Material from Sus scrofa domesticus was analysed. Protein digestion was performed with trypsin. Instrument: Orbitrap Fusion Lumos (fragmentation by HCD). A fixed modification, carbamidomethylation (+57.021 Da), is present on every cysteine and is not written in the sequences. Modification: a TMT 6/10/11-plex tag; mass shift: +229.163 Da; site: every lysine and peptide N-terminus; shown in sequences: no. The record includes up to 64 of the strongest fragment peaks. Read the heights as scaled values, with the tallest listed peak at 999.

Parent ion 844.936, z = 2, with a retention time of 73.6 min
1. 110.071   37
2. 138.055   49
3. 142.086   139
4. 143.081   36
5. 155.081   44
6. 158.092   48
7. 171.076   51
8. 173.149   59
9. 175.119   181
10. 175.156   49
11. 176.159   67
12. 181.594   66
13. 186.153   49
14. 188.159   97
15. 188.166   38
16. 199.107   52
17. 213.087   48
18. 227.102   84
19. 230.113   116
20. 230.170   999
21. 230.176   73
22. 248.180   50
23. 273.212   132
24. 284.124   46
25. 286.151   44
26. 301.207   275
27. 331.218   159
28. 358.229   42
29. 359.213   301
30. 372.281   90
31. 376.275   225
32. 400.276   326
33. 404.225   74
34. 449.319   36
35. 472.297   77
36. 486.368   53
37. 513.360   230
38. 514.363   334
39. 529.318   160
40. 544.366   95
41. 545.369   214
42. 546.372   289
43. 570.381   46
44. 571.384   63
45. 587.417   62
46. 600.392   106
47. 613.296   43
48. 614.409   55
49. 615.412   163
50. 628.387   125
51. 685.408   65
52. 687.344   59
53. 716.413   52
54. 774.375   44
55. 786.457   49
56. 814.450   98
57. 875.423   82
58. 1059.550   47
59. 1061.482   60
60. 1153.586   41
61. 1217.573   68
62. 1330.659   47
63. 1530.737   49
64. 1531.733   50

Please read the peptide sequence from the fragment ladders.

With m/z 844.936 and charge 2+, the precursor has a neutral mass of 1687.857 Da.

The y-ion series, read from the C-terminus, with a start of 19.018 (water plus a proton):
y1 175.119: +156.101 = R
y3 404.225: +229.106 = tentatively Q + T, order unknown
y? 687.344: +283.119 = tentatively P + W, order unknown
y? 774.375: +87.031 = S
y? 875.423: +101.048 = T
y? 1061.482: +186.059 = tentatively A + D, or E + G, order unknown
y? 1217.573: +156.091 = tentatively R, or G + V, order unknown
y? 1330.659: +113.086 = L/I
The gap from the last y ion to the whole peptide (MH+) is 358.21, which corresponds to E with the terminal +229.16

Starting from a proton (1.007), the b series reads from the N-terminus:
b1 359.213: +358.206 = E with the terminal +229.16
b2 472.297: +113.084 = L/I
b3 529.318: +57.021 = G
b4 628.387: +99.069 = V
b5 685.408: +57.021 = G
b6 814.450: +129.042 = E
b? 1059.550: +245.100 = tentatively M + N, order unknown

Across the two ladders, b 1059.550 to the complement of y 687.344: 57.02 = G
Across the two ladders, b 1059.550 to the complement of y 404.225: 226.10 = tentatively E + P, order unknown

What the steps support is ELGVGETSG{226.10}{229.106}R; they leave the rest open. Read L as L or I.

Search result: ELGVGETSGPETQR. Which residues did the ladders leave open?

The gap of 226.10 is PE, calculated 226.095.
The gap of 229.106 is TQ, calculated 229.106.
Whole peptide: calculated 1687.858 Da, measured 1687.857.

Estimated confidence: 99%
Ion assignments: 158.09 y1-NH3, 175.12 y1, 230.17 intact tag, 284.12 int(GPE), 286.15 y2-NH3, 331.22 a1, 359.21 b1, 404.23 y3, 472.30 b2, 529.32 b3, 600.39 a4, 613.30 y5-NH3, 628.39 b4, 685.41 b5, 687.34 y6, 774.38 y7, 786.46 a6, 814.45 b6, 875.42 y8, 1059.55 b9, 1061.48 y10, 1217.57 y12, 1330.66 y13